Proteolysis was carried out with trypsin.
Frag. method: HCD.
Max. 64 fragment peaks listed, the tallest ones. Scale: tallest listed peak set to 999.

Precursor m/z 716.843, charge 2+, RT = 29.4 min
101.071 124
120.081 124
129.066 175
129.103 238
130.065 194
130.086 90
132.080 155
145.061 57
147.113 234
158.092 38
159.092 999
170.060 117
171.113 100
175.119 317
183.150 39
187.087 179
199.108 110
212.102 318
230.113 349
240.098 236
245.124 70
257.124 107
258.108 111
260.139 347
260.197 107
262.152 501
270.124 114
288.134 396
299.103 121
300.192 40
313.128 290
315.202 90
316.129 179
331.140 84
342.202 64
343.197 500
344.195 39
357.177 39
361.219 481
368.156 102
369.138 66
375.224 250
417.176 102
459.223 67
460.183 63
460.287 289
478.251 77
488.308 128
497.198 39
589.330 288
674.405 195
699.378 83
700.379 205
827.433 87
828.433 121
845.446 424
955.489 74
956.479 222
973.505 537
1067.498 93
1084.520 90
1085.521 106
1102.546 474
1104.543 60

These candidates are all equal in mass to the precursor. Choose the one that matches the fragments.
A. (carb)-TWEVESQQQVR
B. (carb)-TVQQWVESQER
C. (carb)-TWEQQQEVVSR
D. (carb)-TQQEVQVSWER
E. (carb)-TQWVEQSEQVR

Candidate C: (carb)-TWEQQQEVVSR.

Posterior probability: 0.99
Marked peaks: {"101.07": "imm(Q)", "145.06": "b(1)", "158.09": "y(1)-NH3", "159.09": "imm(W)", "175.12": "y(1)", "230.11": "EQ-CO internal", "240.10": "EQ-H2O internal", "245.12": "y(2)-NH3", "257.12": "QQ internal", "258.11": "EQ internal", "262.15": "y(2)", "288.13": "WE-CO internal", "313.13": "b(2)-H2O", "316.13": "WE internal", "331.14": "b(2)", "344.20": "y(3)-NH3", "357.18": "QEV internal", "361.22": "y(3)", "460.18": "b(3)", "460.29": "y(4)", "478.25": "y(8)-H2O 2+", "589.33": "y(5)", "699.38": "y(6)-H2O", "827.43": "y(7)-H2O", "845.45": "y(7)", "955.49": "y(8)-H2O", "956.48": "y(8)-NH3", "973.51": "y(8)", "1085.52": "y(9)-NH3", "1102.55": "y(9)"}